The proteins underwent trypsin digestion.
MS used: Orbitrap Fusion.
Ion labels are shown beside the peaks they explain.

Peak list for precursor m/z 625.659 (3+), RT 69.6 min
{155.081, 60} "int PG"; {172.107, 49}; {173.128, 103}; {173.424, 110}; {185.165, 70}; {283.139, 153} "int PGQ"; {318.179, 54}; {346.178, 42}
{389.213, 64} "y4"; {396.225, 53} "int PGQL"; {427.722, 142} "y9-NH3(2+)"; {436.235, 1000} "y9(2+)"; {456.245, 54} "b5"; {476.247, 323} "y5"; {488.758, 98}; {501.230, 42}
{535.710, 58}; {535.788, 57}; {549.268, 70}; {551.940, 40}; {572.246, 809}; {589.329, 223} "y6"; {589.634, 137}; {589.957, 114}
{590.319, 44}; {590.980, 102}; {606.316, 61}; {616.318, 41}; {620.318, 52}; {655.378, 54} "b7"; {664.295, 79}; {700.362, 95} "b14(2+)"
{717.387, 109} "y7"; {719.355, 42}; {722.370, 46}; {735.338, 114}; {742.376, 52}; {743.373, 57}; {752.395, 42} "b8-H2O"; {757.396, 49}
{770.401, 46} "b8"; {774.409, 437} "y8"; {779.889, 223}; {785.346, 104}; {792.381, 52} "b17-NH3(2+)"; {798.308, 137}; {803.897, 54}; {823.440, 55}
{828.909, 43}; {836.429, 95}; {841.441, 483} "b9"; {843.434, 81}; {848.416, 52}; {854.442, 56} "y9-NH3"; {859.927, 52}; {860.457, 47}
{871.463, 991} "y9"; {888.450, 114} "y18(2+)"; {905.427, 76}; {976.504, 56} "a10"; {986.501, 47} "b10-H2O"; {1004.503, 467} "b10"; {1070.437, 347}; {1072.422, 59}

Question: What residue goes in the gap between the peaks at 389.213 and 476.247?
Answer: Measured gap 87.034 versus residue mass 87.032: a match to serine (S).

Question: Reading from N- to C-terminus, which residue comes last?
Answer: K (lysine).

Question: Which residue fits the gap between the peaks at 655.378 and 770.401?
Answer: It works out to 115.023, which fits aspartate (D) (residue mass 115.027).

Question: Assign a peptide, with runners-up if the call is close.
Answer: VGLADKADAYPGQLSGGQK
Conf.: 99%

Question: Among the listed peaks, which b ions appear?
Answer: b5, b7, b8, b9, b10 and b14.

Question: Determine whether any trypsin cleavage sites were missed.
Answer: The chain stayed uncut after K6, which makes 1.

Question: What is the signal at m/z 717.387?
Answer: Ion y7 is the peak at m/z 717.387: the last 7 residues (QLSGGQK), charge 1+.